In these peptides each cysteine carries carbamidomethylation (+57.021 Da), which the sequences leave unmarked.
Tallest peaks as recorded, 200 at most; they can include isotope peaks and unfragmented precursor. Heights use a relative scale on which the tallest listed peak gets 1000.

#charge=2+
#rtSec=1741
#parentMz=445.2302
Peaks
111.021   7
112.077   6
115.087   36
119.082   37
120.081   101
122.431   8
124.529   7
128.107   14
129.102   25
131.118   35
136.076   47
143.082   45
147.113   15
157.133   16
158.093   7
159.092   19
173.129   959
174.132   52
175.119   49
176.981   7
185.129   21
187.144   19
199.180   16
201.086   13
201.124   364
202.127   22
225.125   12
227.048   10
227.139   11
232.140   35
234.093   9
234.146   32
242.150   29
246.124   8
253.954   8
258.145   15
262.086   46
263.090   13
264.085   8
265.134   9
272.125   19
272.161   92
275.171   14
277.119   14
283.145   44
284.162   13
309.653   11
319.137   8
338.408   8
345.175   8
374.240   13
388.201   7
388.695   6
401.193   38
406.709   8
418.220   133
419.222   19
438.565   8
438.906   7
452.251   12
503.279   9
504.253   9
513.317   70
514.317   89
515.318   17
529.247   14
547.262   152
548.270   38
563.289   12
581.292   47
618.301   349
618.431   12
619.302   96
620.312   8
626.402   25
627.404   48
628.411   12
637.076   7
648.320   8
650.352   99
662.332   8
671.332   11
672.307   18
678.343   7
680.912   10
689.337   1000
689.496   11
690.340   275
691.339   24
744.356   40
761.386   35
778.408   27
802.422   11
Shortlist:
1. SLAAEWGR (confidence 0.99)
Modifications: none
Formula: C39H60N12O12
Calculated monoisotopic mass: 888.4454 Da
Precursor mass error: +0.5 ppm
Bonds covered: 7 of 7
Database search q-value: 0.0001
Source protein: 2,4-dienoyl-CoA reductase [(3E)-enoyl-CoA-producing], mitochondrial (Decr1, Q9CQ62)
Taxon: Mus musculus
Residues whose order the peaks leave open: none
Labelled peaks:
115.087	AA-CO internal
143.082	AA internal
157.133	LA-CO internal
158.093	y1-NH3
159.092	W immonium
173.129	a2
174.132	a2 iso1
175.119	y1
185.129	LA internal
201.086	AE internal
201.124	b2
202.127	b2 iso1
232.140	y2
272.125	AAE internal
272.161	b3
309.653	y5++
345.175	y6++
401.193	y3-NH3
418.220	y3
419.222	y3 iso1
529.247	y4-H2O
547.262	y4
548.270	y4 iso1
618.301	y5
619.302	y5 iso1
671.332	y6-H2O
672.307	y6-NH3
689.337	y6
690.340	y6 iso1
691.339	y6 iso2
802.422	y7

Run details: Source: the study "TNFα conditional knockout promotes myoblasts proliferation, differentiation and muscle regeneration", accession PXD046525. Sample: Mus musculus. Sample conditions: material: primary myoblasts; genotype: floxed control (Tnf flox); time: 2 days differentiation; extract: nuclear protein fraction. Digestion was done with trypsin. Fragmentation was carried out by HCD, with Orbitrap Exploris 480 as the instrument.